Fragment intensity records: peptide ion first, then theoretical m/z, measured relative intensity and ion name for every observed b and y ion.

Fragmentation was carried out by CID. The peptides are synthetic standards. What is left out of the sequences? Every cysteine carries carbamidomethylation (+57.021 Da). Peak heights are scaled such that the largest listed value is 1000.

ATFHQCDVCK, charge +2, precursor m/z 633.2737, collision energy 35
293.143   1 (b5(2+))
307.143   319 (y2)
320.160   4 (b3)
341.138   1 (y5(2+))
373.158   2 (b6(2+))
405.168   10 (y6(2+))
406.212   525 (y3)
430.671   44 (b7(2+))
457.219   232 (b4)
473.697   1000 (y7(2+))
480.206   23 (b8(2+))
521.239   116 (y4)
547.231   733 (y8(2+))
560.221   24 (b9(2+))
585.278   218 (b5)
597.755   235 (y9(2+))
681.269   452 (y5)
745.309   71 (b6)
809.328   596 (y6)
860.336   609 (b7)
946.387   368 (y7)
959.404   394 (b8)
1093.455   106 (y8)
1119.435   220 (b9)
1194.503   3 (y9)

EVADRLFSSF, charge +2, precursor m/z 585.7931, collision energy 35
166.086   98 (y1)
229.118   108 (b2)
253.118   513 (y2)
286.145   10 (b5(2+))
300.155   17 (b3)
340.150   675 (y3)
415.182   19 (b4)
416.222   16 (b7(2+))
436.219   5 (y7(2+))
459.738   21 (b8(2+))
471.738   196 (y8(2+))
487.219   363 (y4)
503.254   276 (b9(2+))
521.272   20 (y9(2+))
571.283   91 (b5)
600.303   88 (y5)
684.367   323 (b6)
756.404   93 (y6)
831.436   1000 (b7)
871.431   142 (y7)
918.468   333 (b8)
942.468   515 (y8)
1005.500   214 (b9)
1041.536   2 (y9)

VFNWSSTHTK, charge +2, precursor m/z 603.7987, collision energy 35
247.144   186 (b2)
248.160   120 (y2)
287.153   5 (y5(2+))
361.187   311 (b3)
385.219   68 (y3)
423.709   20 (y7(2+))
480.730   620 (y8(2+))
486.267   125 (y4)
530.746   35 (b9(2+))
547.266   169 (b4)
554.265   554 (y9(2+))
573.299   305 (y5)
634.298   42 (b5)
660.331   979 (y6)
721.330   55 (b6)
822.378   30 (b7)
846.410   638 (y7)
959.437   159 (b8)
960.453   1000 (y8)
1060.485   106 (b9)
1107.522   42 (y9)

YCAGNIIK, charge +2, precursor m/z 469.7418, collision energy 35
147.113   17 (y1)
244.166   1 (y4(2+))
260.197   23 (y2)
308.195   9 (y6(2+))
324.101   367 (b2)
373.281   6 (y3)
388.210   57 (y7(2+))
395.138   60 (b3)
452.160   22 (b4)
487.324   6 (y4)
544.345   181 (y5)
566.203   3 (b5)
615.382   1000 (y6)
679.287   18 (b6)
775.413   131 (y7)
792.371   23 (b7)